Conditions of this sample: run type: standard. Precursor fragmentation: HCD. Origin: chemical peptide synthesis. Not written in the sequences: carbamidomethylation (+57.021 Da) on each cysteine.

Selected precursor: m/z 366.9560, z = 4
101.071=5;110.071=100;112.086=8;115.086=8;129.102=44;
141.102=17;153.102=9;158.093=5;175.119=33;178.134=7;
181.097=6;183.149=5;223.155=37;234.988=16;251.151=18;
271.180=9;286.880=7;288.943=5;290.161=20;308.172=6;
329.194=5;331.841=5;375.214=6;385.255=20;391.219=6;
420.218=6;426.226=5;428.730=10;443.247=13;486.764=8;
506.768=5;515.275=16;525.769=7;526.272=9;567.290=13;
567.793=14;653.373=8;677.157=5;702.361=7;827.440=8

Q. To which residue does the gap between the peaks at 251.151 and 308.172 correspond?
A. Gap 57.021: glycine (G), residue mass 57.021.

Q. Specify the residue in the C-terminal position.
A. R = arginine.

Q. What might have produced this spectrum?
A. HIGKGSSQERPIR
Confidence: 99%

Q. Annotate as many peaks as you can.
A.
101.071 → imm Q
110.071 → imm H
112.086 → imm R-NH3
158.093 → y1-NH3
175.119 → y1
223.155 → a2
251.151 → b2
271.180 → y4++
290.161 → b3-H2O
308.172 → b3
385.255 → y3
391.219 → y6-NH3++
443.247 → y7++
486.764 → y8++
515.275 → y9++
653.373 → y5-NH3

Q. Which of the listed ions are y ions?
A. y1, y3, y4, y7, y8 and y9.